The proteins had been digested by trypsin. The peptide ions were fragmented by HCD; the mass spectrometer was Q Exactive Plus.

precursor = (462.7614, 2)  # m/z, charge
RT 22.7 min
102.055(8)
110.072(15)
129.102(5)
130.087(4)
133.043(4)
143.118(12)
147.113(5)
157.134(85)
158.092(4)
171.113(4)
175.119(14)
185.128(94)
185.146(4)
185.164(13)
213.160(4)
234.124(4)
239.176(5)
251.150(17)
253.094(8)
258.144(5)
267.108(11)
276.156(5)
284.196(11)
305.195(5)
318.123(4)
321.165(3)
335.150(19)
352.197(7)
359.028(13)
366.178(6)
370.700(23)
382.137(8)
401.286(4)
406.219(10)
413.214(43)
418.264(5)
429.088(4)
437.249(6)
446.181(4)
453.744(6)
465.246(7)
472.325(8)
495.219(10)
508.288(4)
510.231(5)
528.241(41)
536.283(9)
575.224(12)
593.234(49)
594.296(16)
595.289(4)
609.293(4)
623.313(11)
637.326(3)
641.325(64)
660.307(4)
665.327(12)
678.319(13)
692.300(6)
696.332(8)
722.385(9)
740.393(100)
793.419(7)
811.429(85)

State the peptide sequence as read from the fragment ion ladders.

Precursor m/z 462.7614, charge 2+, neutral mass 923.508 Da.

y series (read from the C-terminus; start 19.018, water plus a proton):
y1 147.113: +128.095 = K
y2 276.156: +129.043 = E
y3 413.214: +137.058 = H
y4 528.241: +115.027 = D
y5 641.325: +113.084 = L/I
y6 740.393: +99.068 = V
y7 811.429: +71.036 = A
What remains between the final y ion and the whole peptide (MH+)? 113.09 = L/I

Beginning at a proton (1.007), read the b ions from the N-terminus:
b2 185.128: +184.121 = a gap consistent with A + L/I
b3 284.196: +99.068 = V

Matched peptide: IAVIDHEK. Calculated mass: 923.508 Da. The steps do not tell L from I, so the letters chosen there are not shown by the ladders.

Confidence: 0.99
Marked peaks: 102.06: imm(E), 110.07: imm(H), 129.10: y1-H2O, 130.09: y1-NH3, 143.12: AV-CO internal, 147.11: y1, 157.13: a2, 171.11: AV internal, 185.13: b2, 185.16: VI-CO internal, 213.16: VI internal, 253.09: DH internal, 258.14: y2-H2O, 267.11: HE internal, 276.16: y2, 284.20: b3, 321.17: y5^2+, 366.18: IDH internal, 370.70: y6^2+, 382.14: DHE internal, 406.22: y7^2+, 413.21: y3, 465.25: VIDH internal, 495.22: IDHE internal, 510.23: y4-H2O, 528.24: y4, 623.31: y5-H2O, 641.33: y5, 722.39: y6-H2O, 740.39: y6, 793.42: y7-H2O, 811.43: y7
Likely also present: LHTAEGSVEEC[+57.0215]R (3+, m/z 463.21): 175.12: y1, 251.15: b2, 335.15: y2, 352.20: b3, 593.23: y4, 692.30: y5, 696.33: b7